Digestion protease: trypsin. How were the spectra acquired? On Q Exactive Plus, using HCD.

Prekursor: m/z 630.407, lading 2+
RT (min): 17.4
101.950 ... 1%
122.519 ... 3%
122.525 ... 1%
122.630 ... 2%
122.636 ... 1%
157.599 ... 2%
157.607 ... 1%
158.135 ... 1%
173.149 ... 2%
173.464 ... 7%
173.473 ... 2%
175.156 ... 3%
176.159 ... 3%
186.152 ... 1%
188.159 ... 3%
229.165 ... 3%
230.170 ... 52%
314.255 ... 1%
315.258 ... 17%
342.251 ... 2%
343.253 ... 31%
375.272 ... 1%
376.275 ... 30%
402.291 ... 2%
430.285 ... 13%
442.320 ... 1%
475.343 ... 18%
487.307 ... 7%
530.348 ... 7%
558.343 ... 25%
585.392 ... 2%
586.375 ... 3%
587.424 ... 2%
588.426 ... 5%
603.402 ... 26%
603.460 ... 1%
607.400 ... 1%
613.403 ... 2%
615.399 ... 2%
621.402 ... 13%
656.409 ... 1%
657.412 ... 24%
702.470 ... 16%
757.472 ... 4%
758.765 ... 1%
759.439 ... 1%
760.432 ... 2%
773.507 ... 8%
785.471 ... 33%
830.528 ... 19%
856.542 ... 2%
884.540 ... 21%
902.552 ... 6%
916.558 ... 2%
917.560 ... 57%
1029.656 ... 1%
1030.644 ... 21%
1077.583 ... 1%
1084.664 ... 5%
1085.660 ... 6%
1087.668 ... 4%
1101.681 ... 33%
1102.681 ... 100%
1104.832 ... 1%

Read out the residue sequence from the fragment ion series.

Neutral mass 1258.799 Da (precursor m/z 630.407, 2+).

y fragments, read from the C-terminus, starting with one water and one proton (19.018):
y1 376.275: +357.257 = K(+229.16)
y2 475.343: +99.068 = V
y3 603.402: +128.059 = Q
y4 702.470: +99.068 = V
y5 773.507: +71.037 = A
y6 830.528: +57.021 = G
y7 917.560: +87.032 = S
Going from the last y ion to the whole peptide (MH+): 342.25 = L/I with the terminal +229.16

b ions in order from the N-terminus, measured from a proton (1.007):
b1 343.253: +342.246 = L/I with the terminal +229.16
b2 430.285: +87.032 = S
b3 487.307: +57.022 = G
b4 558.343: +71.036 = A
b5 657.412: +99.069 = V
b6 785.471: +128.059 = Q
b7 884.540: +99.069 = V
Beyond the last b ion, up to the whole peptide (MH+, less water): 357.26 = K(+229.16)

The matched peptide is (tmt)-LSGAVQVK(tmt), calculated mass 1258.801 Da. Telling L from I takes more than these masses.

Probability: 99%
Fragment matches:
376.275  y(1)
475.343  y(2)
603.402  y(3)
702.470  y(4)
773.507  y(5)
830.528  y(6)
917.560  y(7)
343.253  b(1)
430.285  b(2)
487.307  b(3)
558.343  b(4)
657.412  b(5)
785.471  b(6)
884.540  b(7)
585.392  y(3)-H2O
586.375  y(3)-NH3
315.258  a(1)
402.291  a(2)
530.348  a(4)
757.472  a(6)
856.542  a(7)
621.402  precursor-H2O++
230.170  intact tag